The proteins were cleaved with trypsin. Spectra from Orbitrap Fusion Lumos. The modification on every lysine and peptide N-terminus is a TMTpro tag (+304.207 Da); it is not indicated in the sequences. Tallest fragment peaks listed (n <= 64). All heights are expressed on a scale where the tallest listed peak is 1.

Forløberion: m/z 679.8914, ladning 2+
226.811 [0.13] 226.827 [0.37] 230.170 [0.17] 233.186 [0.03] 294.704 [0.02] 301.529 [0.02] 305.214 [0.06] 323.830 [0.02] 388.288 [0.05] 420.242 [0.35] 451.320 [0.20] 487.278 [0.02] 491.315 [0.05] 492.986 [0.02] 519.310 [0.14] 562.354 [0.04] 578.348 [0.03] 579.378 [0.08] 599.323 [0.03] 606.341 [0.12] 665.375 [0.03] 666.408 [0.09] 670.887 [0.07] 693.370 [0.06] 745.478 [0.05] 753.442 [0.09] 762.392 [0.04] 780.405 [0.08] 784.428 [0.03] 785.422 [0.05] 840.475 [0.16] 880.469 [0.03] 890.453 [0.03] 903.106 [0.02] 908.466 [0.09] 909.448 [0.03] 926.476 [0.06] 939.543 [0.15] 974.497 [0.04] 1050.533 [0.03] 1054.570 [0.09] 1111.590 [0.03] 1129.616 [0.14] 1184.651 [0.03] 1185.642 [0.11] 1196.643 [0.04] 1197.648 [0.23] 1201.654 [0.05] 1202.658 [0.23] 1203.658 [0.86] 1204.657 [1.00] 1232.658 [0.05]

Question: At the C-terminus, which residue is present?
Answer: Lysine (K).

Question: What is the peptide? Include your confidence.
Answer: DVSSSQK
ID confidence: firm
Other candidates: none

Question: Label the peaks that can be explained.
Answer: 305.214 -> tag ion; 420.242 -> b1; 451.320 -> y1; 491.315 -> a2; 519.310 -> b2; 562.354 -> y2-NH3; 578.348 -> a3; 579.378 -> y2; 606.341 -> b3; 665.375 -> a4; 666.408 -> y3; 670.887 -> precursor-H2O²⁺; 693.370 -> b4; 753.442 -> y4; 762.392 -> b5-H2O; 780.405 -> b5; 840.475 -> y5; 880.469 -> a6; 890.453 -> b6-H2O; 908.466 -> b6; 939.543 -> y6

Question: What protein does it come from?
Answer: HNH endonuclease (Bd2091, Q6MLC2), residues 56 to 62.